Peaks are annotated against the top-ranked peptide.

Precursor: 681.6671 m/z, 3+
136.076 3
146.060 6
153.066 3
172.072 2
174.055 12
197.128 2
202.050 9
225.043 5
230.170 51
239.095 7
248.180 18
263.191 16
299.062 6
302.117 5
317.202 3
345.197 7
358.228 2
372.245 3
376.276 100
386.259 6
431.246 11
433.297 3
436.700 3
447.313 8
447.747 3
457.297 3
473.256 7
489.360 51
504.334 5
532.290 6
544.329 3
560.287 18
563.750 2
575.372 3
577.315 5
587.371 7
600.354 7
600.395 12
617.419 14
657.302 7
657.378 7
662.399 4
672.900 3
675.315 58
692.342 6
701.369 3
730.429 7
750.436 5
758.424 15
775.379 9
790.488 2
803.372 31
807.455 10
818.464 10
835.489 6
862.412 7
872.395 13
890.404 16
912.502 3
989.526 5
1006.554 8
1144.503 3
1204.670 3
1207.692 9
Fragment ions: 172.072 = GN internal; 230.170 = intact tag; 317.202 = b1; 376.276 = y1; 431.246 = b2; 489.360 = y2; 532.290 = a3; 560.287 = b3; 600.395 = y3-NH3; 617.419 = y3; 657.302 = b4-H2O; 675.315 = b4; 775.379 = a5; 803.372 = b5; 818.464 = y4-NH3; 835.489 = y4; 862.412 = a6; 872.395 = b6-H2O; 890.404 = b6; 989.526 = y6-NH3; 1006.554 = y6; 1144.503 = b9-CH4SO
Rank 1: (tmt)-SNEDQSM(ox)GNW(diox)QIK(tmt)
Certainty: 90%
Not ruled out: n/a
Molecular formula: C79[13C]8H137N21[15N]2O31S
Share of listed intensity explained: 65%
Cleavages seen: 11 of 12
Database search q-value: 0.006
Taxon: Homo sapiens
Residues the ladder does not order: G8-N9

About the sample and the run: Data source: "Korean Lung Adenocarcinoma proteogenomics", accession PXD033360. The material is from Homo sapiens. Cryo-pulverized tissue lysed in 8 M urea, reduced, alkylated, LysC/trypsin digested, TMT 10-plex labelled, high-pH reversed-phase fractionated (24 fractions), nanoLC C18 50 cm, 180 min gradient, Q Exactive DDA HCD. The sample: material: lung tissue; clinical group: never-smoker lung adenocarcinoma without EGFR or ALK alteration; extract: tryptic peptides, high-pH reversed-phase fraction, global proteome; fraction: 5. Proteolysis was carried out with trypsin. Spectra were recorded on Q Exactive using HCD fragmentation.